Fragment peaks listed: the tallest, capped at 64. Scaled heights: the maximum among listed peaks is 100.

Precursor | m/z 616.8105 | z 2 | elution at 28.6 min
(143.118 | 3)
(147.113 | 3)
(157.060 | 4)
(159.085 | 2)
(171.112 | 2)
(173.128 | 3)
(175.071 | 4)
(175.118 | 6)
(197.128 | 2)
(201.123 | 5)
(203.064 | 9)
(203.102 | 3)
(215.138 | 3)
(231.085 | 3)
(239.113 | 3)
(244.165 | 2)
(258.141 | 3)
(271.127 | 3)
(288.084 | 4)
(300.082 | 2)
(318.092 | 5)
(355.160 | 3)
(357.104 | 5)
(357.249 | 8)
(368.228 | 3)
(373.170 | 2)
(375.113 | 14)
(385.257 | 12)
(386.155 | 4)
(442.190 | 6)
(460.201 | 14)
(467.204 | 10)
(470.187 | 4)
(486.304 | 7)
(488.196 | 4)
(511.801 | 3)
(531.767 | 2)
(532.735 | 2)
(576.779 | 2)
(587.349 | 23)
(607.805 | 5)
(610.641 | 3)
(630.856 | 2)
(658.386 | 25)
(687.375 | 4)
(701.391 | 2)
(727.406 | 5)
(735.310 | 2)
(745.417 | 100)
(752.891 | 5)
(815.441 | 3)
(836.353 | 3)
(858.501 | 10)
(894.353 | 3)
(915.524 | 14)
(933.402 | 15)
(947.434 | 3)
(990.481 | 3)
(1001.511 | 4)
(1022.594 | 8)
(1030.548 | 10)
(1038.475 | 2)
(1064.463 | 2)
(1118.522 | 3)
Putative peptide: SDDGLSATTPLR [firm, 99%]
Modifications: none
Error: +1.6 ppm
Intensity explained: 70%
Backbone bonds with an ion: 9 of 11
Precursor neutral mass: 1231.606 Da
Stretches of unproven order: S1-D2, P10-L11
Fragment annotation: 143.118 = GL-CO internal | 171.112 = GL internal | 173.128 = LS-CO internal | 175.071 = a2 | 175.118 = y1 | 201.123 = LS internal | 203.064 = b2 | 203.102 = TT internal | 258.141 = GLS internal | 288.084 = DDG internal | 300.082 = b3-H2O | 318.092 = b3 | 357.104 = b4-H2O | 368.228 = y3-NH3 | 373.170 = DGLS internal | 375.113 = b4 | 385.257 = y3 | 460.201 = a5 | 470.187 = b5-H2O | 486.304 = y4 | 488.196 = b5 | 587.349 = y5 | 607.805 = precursor-H2O++ | 658.386 = y6 | 727.406 = y7-H2O | 745.417 = y7 | 858.501 = y8 | 915.524 = y9 | 1030.548 = y10

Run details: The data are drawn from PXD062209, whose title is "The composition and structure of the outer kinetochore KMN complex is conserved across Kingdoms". Origin (species): Arabidopsis thaliana. Conditions of this sample: material: cell suspension culture; extract: GSrhino affinity purification, on-bead digest. The protein sample was treated with trypsin for digestion. These spectra were measured on Q Exactive.